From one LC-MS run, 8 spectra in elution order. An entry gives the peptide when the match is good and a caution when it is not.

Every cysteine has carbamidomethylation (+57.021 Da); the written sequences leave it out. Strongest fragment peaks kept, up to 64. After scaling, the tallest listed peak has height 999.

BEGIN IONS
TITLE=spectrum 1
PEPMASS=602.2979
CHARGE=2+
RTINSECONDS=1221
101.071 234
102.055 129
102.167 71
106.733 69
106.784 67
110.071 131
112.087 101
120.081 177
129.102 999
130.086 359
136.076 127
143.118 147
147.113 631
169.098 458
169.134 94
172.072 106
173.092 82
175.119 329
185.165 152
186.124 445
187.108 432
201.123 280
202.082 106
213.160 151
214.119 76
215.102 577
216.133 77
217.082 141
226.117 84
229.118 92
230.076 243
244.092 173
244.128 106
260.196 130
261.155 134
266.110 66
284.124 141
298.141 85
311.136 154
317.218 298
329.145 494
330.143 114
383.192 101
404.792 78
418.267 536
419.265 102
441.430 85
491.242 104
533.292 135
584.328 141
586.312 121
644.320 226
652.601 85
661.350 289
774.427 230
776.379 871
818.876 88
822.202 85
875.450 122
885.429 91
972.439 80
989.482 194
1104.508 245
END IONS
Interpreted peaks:
imm. Q: 101.071
y1-H2O: 129.102
y1-NH3: 130.086
y1: 147.113
NV-CO internal: 186.124
a2: 187.108
DN-CO internal: 202.082
NV internal: 214.119
b2: 215.102
DT internal: 217.082
DN internal: 230.076
DQ internal: 244.092
y2: 260.196
b3-H2O: 311.136
y3: 317.218
b3: 329.145
y4: 418.267
y5: 533.292
y6-NH3: 644.320
y6: 661.350
y7: 776.379
y8: 875.450
y9: 989.482
y10: 1104.508
Putative IDs: {"VDNVDQDTGIK": 0.50, "VDNVDQDTGLK": 0.50}
The sequence fits with Ile and with Leu.

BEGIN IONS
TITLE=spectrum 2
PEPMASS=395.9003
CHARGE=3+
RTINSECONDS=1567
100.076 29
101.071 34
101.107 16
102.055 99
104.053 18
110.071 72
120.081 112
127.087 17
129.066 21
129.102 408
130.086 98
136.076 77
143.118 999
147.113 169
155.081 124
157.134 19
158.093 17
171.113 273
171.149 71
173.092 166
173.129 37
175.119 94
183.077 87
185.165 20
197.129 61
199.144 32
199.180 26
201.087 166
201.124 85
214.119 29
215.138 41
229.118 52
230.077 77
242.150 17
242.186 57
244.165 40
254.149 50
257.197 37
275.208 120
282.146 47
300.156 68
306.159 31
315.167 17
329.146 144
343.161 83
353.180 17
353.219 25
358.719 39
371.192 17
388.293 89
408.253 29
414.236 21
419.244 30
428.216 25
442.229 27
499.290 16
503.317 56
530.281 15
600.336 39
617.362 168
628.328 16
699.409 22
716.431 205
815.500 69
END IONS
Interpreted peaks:
imm. K: 101.107
imm. E: 102.055
y1-H2O: 129.102
y1-NH3: 130.086
a2: 143.118
y1: 147.113
b2: 171.113
VV-CO internal: 171.149
EA-CO internal: 173.092
EA-H2O internal: 183.077
VV internal: 199.144
EA internal: 201.087
VE-CO internal: 201.124
VN internal: 214.119
VE internal: 229.118
ND internal: 230.077
LK internal: 242.186
y2-H2O: 257.197
y2: 275.208
b3-H2O: 282.146
b3: 300.156
VND internal: 329.146
NDL internal: 343.161
b4-H2O: 353.180
y6 2+: 358.719
b4: 371.192
y3: 388.293
y7 2+: 408.253
VVND internal: 428.216
VNDL internal: 442.229
y9-H2O 2+: 499.290
y4: 503.317
y5-NH3: 600.336
y5: 617.362
y6-NH3: 699.409
y6: 716.431
y7: 815.500
Putative IDs: {"AVEAVVNDLKK": 0.99}

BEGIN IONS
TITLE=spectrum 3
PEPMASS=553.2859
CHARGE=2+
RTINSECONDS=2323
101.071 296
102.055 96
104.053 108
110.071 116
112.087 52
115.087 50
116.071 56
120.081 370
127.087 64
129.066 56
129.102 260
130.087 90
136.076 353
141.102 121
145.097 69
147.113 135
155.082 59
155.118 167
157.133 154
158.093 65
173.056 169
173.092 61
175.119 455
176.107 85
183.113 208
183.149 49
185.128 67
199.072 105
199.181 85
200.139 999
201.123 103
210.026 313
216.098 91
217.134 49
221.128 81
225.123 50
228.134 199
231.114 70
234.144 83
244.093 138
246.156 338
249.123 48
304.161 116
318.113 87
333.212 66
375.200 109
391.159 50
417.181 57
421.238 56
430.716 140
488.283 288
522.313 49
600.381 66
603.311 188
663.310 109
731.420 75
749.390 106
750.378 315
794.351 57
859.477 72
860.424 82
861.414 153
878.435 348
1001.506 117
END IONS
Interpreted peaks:
imm. Q: 101.071
imm. E: 102.055
imm. R-NH3: 112.087
imm. F: 120.081
y1-NH3: 158.093
y1: 175.119
a2: 200.139
b2: 228.134
y2: 246.156
y3: 375.200
QFD internal: 391.159
y7-H2O 2+: 430.716
y4: 488.283
y5: 603.311
y6: 750.378
y7-NH3: 861.414
y7: 878.435
Putative IDs: {"NIQFDIEAR": 0.99}

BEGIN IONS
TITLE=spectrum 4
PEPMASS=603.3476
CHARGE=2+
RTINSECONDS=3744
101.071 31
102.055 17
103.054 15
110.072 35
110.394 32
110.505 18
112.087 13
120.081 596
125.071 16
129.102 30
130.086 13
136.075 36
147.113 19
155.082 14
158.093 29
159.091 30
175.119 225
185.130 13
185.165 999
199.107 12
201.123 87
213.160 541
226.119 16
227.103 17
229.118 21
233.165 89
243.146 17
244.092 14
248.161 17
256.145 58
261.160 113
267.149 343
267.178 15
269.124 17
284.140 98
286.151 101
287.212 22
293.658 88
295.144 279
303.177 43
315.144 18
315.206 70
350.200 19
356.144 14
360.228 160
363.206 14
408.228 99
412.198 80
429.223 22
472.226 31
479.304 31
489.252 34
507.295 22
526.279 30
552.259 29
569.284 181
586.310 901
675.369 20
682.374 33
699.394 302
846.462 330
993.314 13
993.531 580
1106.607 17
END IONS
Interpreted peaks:
imm. Q: 101.071
imm. R-NH3: 112.087
imm. F: 120.081
y1-NH3: 158.093
imm. W: 159.091
y1: 175.119
a2: 185.165
b2: 213.160
IF-CO internal: 233.165
PW-CO internal: 256.145
IF internal: 261.160
FF-CO internal: 267.149
PW internal: 284.140
y2-NH3: 286.151
y4 2+: 293.658
FF internal: 295.144
y2: 303.177
WQ internal: 315.144
y5 2+: 350.200
b3: 360.228
IFF internal: 408.228
PWQ internal: 412.198
y3-NH3: 472.226
a4: 479.304
y3: 489.252
b4: 507.295
y4-NH3: 569.284
y4: 586.310
y5-NH3: 682.374
y5: 699.394
y6: 846.462
y7: 993.531
y8: 1106.607
Putative IDs: {"VIFFLPWQR": 0.99}

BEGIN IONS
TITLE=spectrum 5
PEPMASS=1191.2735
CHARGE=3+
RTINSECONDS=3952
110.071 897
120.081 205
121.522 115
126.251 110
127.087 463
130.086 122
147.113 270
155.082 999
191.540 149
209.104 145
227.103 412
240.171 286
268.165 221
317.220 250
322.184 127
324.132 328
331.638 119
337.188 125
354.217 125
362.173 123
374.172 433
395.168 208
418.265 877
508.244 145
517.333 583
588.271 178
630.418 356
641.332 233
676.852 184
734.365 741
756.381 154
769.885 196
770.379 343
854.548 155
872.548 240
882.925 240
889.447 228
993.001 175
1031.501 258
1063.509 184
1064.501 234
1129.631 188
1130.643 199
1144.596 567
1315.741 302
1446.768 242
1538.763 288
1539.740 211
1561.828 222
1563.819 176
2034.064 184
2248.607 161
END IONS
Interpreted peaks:
imm. H: 110.071
imm. F: 120.081
a2: 127.087
y1-NH3: 130.086
y1: 147.113
b2: 155.082
HA internal: 209.104
PE internal: 227.103
a3: 240.171
b3: 268.165
y3: 317.220
AIH internal: 322.184
HAD internal: 324.132
FVD internal: 362.173
PEF internal: 374.172
HADA internal: 395.168
y4: 418.265
y5: 517.333
y6: 630.418
b12 2+: 641.332
b13 2+: 676.852
b14 2+: 734.365
b15 2+: 769.885
y8-H2O: 854.548
y8: 872.548
b17 2+: 882.925
b8: 889.447
b10: 1031.501
b20 2+: 1063.509
y10: 1129.631
y10 M+1: 1130.643
b11: 1144.596
y12: 1315.741
y13: 1446.768
b15: 1538.763
y14: 1561.828
y18: 2034.064
Putative IDs: {"GPINTDKYAAIHADAPEFVDMSVEQEILVTGIK": 0.99}

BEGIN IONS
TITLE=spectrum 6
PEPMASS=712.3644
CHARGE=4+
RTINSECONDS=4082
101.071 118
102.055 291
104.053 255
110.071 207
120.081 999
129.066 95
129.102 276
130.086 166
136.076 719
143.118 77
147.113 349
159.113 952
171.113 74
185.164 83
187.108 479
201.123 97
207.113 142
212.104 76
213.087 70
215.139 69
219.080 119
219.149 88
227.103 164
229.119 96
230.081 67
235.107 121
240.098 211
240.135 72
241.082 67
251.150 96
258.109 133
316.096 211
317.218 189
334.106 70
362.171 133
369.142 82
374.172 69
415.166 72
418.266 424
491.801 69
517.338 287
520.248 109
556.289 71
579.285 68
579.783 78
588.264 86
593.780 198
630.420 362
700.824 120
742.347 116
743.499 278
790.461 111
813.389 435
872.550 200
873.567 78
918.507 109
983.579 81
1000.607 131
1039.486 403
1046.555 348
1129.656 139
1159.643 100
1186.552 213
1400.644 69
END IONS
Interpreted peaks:
imm. Q: 101.071
imm. E: 102.055
imm. M: 104.053
imm. H: 110.071
imm. F: 120.081
y1-H2O: 129.102
y1-NH3: 130.086
imm. Y: 136.076
GI-CO internal: 143.118
y1: 147.113
y3 2+: 159.113
GI internal: 171.113
SV internal: 187.108
y4-NH3 2+: 201.123
a2: 207.113
MS internal: 219.080
PE internal: 227.103
VE internal: 229.119
b2: 235.107
EQ-H2O internal: 240.098
IH internal: 251.150
EQ internal: 258.109
DMS-H2O internal: 316.096
y3: 317.218
DMS internal: 334.106
FVD internal: 362.171
PEF internal: 374.172
y4: 418.266
y9-H2O 2+: 491.801
y5: 517.338
b10 2+: 520.248
b5: 556.289
PEFVD internal: 588.264
b11 2+: 593.780
y6: 630.420
b13 2+: 700.824
b7: 742.347
y7: 743.499
b8: 813.389
y8: 872.550
y9-NH3: 983.579
y9: 1000.607
b10: 1039.486
y10: 1129.656
b11: 1186.552
b13: 1400.644
Putative IDs: {"YAAIHADAPEFVDMSVEQEILVTGIK": 0.99}

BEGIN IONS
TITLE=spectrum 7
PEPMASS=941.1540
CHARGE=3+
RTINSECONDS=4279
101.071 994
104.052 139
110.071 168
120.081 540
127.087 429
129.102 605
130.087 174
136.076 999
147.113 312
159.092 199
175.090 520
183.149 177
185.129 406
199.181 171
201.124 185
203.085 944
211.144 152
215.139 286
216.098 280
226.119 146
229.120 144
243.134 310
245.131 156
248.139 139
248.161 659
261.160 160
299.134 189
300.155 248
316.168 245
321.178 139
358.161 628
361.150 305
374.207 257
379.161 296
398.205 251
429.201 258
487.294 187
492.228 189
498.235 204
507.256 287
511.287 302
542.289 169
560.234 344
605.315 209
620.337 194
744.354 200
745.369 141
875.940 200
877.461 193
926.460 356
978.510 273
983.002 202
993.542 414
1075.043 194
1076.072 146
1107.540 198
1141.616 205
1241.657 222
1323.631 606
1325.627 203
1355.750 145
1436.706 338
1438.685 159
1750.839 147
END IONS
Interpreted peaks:
imm. M: 104.052
y1-H2O: 129.102
y1-NH3: 130.087
y1: 147.113
a2: 175.090
b2: 203.085
TGG internal: 216.098
y2: 248.161
DIA internal: 300.155
b3: 316.168
LED internal: 358.161
y4: 492.228
b5: 560.234
y5: 605.315
b7: 744.354
y17 2+: 875.940
y8: 877.461
y18 2+: 926.460
y9: 978.510
y19 2+: 983.002
y10: 1107.540
y12: 1323.631
y13: 1436.706
y17: 1750.839
Putative IDs: {"AMLEDIAILTGGTVISEETGSKLEDTK": 0.45, "AMLEDIAILTGGTVISEETGSKIEDTK": 0.15, "AMLEDLAILTGGTVISEETGSKIEDTK": 0.15, "AMLEDIAIITGGTVISEETGSKIEDTK": 0.15}
The sequence fits with Ile and with Leu.

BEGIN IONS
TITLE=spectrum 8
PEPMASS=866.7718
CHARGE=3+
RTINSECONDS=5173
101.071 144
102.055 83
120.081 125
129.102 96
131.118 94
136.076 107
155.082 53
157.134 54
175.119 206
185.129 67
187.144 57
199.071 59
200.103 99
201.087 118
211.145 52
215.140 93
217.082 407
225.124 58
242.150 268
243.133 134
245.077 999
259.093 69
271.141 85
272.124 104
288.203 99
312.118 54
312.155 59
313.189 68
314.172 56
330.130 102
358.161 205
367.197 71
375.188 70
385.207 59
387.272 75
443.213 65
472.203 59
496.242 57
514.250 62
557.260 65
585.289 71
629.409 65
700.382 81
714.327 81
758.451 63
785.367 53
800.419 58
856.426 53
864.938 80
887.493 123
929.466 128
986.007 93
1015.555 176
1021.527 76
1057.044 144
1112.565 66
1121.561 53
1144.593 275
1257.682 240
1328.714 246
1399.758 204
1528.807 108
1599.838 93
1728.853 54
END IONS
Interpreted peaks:
imm. Q: 101.071
imm. E: 102.055
AL-CO internal: 157.134
y1: 175.119
AL internal: 185.129
QA internal: 200.103
EA internal: 201.087
EL-CO internal: 215.140
a2: 217.082
EL-H2O internal: 225.124
LQ internal: 242.150
EL internal: 243.133
b2: 245.077
EE internal: 259.093
QAA internal: 271.141
AEA internal: 272.124
y2: 288.203
EEA-H2O internal: 312.118
LQA internal: 313.189
ALE internal: 314.172
EEA internal: 330.130
b3: 358.161
AALE internal: 385.207
y3: 387.272
ALEE internal: 443.213
b5: 557.260
y5: 629.409
y12 2+: 700.382
y6: 758.451
y14 2+: 800.419
y15-NH3 2+: 856.426
y15 2+: 864.938
y7: 887.493
y16 2+: 929.466
y17 2+: 986.007
y8: 1015.555
y18 2+: 1021.527
y19 2+: 1057.044
y20-NH3 2+: 1112.565
y9: 1144.593
y10: 1257.682
y11: 1328.714
y12: 1399.758
y13: 1528.807
y14: 1599.838
Putative IDs: {"DELQAALEEAEAALEQEENKVLR": 0.99}

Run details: Protein cleavage by trypsin. Spectra were recorded on Q Exactive Plus using HCD fragmentation.